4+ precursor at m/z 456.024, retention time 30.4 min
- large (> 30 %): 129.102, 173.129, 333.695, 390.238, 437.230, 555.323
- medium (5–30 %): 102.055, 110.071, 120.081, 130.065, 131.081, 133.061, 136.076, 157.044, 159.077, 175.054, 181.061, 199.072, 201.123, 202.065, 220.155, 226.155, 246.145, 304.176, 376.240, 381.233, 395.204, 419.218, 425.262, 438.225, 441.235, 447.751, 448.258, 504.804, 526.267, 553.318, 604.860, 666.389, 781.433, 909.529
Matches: {"KKNLEVTVKDLQHRL": "99%"}
PTMs: none | Formula: C80H141N25O23 | Share of listed intensity explained: 30% | Backbone bonds with an ion: 8 of 14 | Observed mass: 1820.067 Da | Order not shown by the fragments: N3-E5, D10-L11, H13-L15
Explained peaks: 425.262 [y3]; 553.318 [y4]; 781.433 [y6]; 909.529 [y7]; 504.804 [y8++]; 555.323 [y9++]; 604.860 [y10++]; 129.102 [b2++]; 102.055 [Imm-E]; 110.071 [Imm-H]

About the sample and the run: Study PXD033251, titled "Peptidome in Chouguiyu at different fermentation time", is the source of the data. Sample: Siniperca chuatsi. Recorded for this sample: material: fermented fish (Chouguiyu); treatment: spontaneous fermentation; time: 8 days fermentation; extract: peptide extract (0.01 M HCl, ethanol deproteinised). The samples were not digested with a protease. Note that the data were acquired on Q Exactive HF with HCD fragmentation.